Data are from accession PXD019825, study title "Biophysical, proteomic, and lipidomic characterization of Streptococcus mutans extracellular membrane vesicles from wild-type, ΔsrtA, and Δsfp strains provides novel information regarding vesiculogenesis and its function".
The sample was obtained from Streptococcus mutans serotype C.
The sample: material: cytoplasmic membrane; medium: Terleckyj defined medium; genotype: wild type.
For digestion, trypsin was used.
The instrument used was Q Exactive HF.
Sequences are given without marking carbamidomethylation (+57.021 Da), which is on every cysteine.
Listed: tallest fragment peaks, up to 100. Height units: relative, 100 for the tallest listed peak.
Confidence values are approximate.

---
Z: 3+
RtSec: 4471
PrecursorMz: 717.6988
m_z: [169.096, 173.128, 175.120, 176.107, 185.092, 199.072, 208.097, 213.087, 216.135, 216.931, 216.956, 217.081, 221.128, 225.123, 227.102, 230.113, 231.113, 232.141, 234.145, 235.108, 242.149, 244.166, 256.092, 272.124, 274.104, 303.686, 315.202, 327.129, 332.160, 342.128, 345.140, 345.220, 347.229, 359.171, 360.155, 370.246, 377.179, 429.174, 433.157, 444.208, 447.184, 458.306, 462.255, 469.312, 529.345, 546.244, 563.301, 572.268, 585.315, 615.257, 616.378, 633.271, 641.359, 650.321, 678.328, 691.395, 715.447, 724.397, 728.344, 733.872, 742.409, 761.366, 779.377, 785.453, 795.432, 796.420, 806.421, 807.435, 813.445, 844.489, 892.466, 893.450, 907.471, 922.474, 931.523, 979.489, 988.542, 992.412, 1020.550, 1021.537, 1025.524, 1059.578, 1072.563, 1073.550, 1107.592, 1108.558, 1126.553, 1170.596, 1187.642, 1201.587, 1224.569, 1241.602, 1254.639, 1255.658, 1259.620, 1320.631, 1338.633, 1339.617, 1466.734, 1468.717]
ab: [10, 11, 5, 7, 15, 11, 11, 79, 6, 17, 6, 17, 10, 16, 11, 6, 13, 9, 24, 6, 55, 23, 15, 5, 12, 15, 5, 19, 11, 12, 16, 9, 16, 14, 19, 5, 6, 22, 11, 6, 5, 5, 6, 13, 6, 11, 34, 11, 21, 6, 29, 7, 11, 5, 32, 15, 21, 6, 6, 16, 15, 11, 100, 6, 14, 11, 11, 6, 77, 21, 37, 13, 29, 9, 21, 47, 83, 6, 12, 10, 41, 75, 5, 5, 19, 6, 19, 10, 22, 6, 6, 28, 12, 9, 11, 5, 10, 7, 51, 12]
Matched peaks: y2 234.145; y3 347.229; y4 462.255; y5 563.301; y6 678.328; y7 779.377; y8 892.466; y9 979.489; y10 1126.553; y11 1241.602; y12 1338.633; b3 370.246; b4 469.312; b6 641.359; b7 742.409; b8 813.445; b10 1025.524; b12 1259.620; y2-H2O 216.135; y7-H2O 761.366; y10-H2O 1108.558; y11-NH3 1224.569; y12-H2O 1320.631; b7-H2O 724.397; b8-H2O 795.432; b8-NH3 796.420; a8 785.453; internal GDT-H2O 256.092; internal VGD 272.124; internal GDT 274.104; internal GDTA 345.140; internal PDF 360.155; internal TDTD 433.157; internal PDFS 447.184
Top hit: KLQVGDTAPDFSLTDTDLSK
Reliability: 0.99
Competing matches: -
Mods: none | Molecular formula: C93H151N23O35 | Calculated mass: 2150.0743 Da | Precursor error: +0.1 ppm | Intensity explained: 39% | Order not fixed by the main ion series: K1-Q3, G5-D6, S19-K20